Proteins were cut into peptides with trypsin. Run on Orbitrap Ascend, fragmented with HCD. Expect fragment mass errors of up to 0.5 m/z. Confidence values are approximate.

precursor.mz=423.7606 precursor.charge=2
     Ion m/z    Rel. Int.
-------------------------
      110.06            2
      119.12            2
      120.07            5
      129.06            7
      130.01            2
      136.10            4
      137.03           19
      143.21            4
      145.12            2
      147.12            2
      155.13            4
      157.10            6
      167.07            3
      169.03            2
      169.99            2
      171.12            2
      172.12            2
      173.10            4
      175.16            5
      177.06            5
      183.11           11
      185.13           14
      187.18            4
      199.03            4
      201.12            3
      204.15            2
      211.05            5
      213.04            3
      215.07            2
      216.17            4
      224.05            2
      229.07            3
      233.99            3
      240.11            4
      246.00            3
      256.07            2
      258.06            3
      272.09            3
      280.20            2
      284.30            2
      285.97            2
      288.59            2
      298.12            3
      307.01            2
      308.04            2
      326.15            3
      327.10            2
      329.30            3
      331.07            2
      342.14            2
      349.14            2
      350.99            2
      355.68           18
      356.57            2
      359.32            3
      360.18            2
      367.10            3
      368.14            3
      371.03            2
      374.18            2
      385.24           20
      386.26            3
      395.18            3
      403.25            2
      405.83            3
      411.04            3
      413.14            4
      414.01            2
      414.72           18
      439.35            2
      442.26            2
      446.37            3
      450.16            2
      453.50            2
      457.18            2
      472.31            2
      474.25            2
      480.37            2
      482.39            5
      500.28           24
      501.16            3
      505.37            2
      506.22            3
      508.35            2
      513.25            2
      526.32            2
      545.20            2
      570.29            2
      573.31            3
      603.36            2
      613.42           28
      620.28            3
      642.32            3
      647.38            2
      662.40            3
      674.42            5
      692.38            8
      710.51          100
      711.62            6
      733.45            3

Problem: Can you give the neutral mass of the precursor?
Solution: Take the m/z, subtract 1.00728, multiply what remains by 2, and you get 845.507 Da.

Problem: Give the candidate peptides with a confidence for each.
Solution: K[+8.0142]PIDSLR[+10.0083], 99%

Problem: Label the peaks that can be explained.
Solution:
y1	185.13
y3	385.24
y4	500.28
y5	613.42
y6	710.51
y6++	355.68
b6	662.40
y2-H2O	280.20
y6-H2O	692.38
b2-H2O	216.17
b3-H2O	329.30
p-H2O++	414.72
y3 isotope	386.26
y4 isotope	501.16
y6 isotope	711.62